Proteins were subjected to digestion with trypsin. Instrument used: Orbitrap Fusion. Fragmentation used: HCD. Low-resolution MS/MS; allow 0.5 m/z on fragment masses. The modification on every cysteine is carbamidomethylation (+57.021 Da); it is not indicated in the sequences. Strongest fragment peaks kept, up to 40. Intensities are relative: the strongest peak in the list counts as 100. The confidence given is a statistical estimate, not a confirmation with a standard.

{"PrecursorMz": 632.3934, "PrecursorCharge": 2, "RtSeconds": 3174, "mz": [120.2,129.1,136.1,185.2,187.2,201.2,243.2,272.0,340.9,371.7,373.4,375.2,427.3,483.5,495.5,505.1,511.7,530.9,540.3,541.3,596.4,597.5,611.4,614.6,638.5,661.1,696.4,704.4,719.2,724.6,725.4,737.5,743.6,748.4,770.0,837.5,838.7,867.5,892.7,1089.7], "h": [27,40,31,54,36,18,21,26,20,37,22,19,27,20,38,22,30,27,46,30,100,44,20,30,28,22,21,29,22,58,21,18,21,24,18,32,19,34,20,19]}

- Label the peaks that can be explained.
  * 185.2 = b2
* 427.3 = b4
* 540.3 = b5
* 596.4 = y6
* 597.5 = y6+i
* 724.6 = y7
* 725.4 = y7+i
* 737.5 = a7
* 748.4 = b7-NH3
* 837.5 = y8
* 1089.7 = b11

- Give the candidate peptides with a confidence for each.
  LALELKPPGVAR (99%)

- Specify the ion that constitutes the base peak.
  The signal at m/z 596.4 corresponds to y6, namely the last 6 residues (PPGVAR), charge 1+.

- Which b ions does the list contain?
  b2, b4, b5 and b11.